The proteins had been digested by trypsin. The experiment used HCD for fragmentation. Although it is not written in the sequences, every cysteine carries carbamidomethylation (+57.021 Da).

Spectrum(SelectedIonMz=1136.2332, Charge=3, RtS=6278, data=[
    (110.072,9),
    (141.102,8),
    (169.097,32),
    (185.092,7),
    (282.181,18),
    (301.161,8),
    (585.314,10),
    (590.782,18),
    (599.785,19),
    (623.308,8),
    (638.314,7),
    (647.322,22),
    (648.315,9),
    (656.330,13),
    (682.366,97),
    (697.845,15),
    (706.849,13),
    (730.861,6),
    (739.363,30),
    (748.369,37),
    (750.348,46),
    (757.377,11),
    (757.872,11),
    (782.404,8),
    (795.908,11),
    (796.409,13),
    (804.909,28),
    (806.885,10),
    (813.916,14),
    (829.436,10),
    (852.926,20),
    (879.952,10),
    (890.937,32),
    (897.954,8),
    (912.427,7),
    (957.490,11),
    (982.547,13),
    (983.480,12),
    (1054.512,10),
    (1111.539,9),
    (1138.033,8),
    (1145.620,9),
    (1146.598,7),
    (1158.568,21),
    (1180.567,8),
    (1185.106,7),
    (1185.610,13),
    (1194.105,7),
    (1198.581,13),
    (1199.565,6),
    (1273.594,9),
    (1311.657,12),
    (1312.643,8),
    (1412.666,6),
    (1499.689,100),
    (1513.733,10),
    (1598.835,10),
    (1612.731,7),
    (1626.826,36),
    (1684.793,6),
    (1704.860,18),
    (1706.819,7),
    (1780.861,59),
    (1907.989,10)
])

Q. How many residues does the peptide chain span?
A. Length: 36 residues.

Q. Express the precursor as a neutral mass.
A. Take the m/z, subtract 1.00728, multiply what remains by 3, and you get 3405.678 Da.

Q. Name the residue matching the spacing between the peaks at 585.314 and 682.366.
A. A gap of 97.052 fits proline (P), residue mass 97.053.

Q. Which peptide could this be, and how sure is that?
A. GSRPGPAGTMAAGSITTLPALPEDGGSGAFPPGHFK
Confidence: very strong

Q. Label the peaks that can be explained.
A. 1499.689 [y15] | 682.366 [y6] | 1780.861 [y18] | 750.348 [y15^2] | 748.369 [b17-H2O^2] | 1626.826 [b18] | 890.937 [y18^2] | 169.097 [internal PA] | 804.909 [b18-H2O^2] | 647.322 [b15-H2O^2] | 1158.568 [y12] | 599.785 [b14^2] | 590.782 [b14-H2O^2] | 282.181 [internal LPA] | 697.845 [b16-H2O^2] | 813.916 [b18^2] | 706.849 [b16^2] | 656.330 [b15^2] | 1311.657 [b15] | 983.480 [b11] | 757.872 [b17^2 M+1] | 757.377 [b17^2] | 957.490 [y9] | 829.436 [y7] | 806.885 [y16^2] | 585.314 [y5] | 1907.989 [b21] | 1054.512 [b12] | 1598.835 [a18] | 1513.733 [b17] | 1273.594 [y13] | 110.072 [imm(H)] | 1111.539 [b13] | 141.102 [internal PA-CO] | 897.954 [b20^2] | 301.161 [b3] | 1180.567 [b14-H2O] | 912.427 [b10]

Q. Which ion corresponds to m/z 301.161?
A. Ion: b3. m/z: 301.161. Corresponds to the first 3 residues (GSR), charge 1+.

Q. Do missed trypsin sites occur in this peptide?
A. Missed cleavages: none.

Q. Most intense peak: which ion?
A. The peak at m/z 1499.689 belongs to y15, i.e. the last 15 residues (PEDGGSGAFPPGHFK), charge 1+.

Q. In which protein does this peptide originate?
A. Fibroblast growth factor 2 (FGF2, P09038), residues 125 to 160.